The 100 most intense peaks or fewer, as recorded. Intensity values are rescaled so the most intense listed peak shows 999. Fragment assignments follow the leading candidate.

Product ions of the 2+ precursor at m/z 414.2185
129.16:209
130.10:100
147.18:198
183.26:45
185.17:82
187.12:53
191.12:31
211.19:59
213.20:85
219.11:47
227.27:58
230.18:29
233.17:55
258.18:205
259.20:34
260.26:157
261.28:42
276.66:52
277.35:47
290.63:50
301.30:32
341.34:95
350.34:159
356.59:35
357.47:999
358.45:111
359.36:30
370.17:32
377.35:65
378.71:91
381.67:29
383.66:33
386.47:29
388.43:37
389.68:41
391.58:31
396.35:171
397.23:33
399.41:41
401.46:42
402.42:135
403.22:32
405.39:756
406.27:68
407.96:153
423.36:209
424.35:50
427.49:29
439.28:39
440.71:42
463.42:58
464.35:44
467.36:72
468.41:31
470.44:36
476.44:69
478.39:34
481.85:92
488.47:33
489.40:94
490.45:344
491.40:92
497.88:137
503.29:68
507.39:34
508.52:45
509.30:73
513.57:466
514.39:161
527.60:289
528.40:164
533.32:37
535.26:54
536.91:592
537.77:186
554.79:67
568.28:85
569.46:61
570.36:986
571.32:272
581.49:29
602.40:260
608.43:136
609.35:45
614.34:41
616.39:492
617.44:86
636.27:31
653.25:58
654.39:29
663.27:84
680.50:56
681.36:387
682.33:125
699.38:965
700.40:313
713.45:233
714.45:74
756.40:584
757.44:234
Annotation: 147.18 y1 +K, 260.26 y2 +L, 423.36 y3 +Y, 570.36 y4 +F, 699.38 y5 +E, 350.34 y5++, 756.40 y6 +G, 129.16 b2 +AG, 258.18 b3 +E, 568.28 b5 +FY, 681.36 b6 +L, 230.18 a3, 405.39 precursor-H2O++, 424.35 y3 M+1, 571.32 y4 M+1, 682.33 b6 M+1, 700.40 y5 M+1, 757.44 y6 M+1
Leading candidate: AGEFYLK
Confidence: 99%
Calculated mass: 826.4225 Da; Explained intensity: 41%; Backbone bonds with an ion: 6 of 6; Stretches of unproven order: none

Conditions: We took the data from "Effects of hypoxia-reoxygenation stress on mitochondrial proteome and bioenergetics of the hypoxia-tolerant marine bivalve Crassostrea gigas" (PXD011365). This one is from Magallana gigas. Conditions of this sample: material: gill mitochondria; extract: phosphoprotein-enriched mitochondrial proteins. Peptides were generated by digestion with trypsin. The fragment scans are low resolution (about ±0.5 m/z).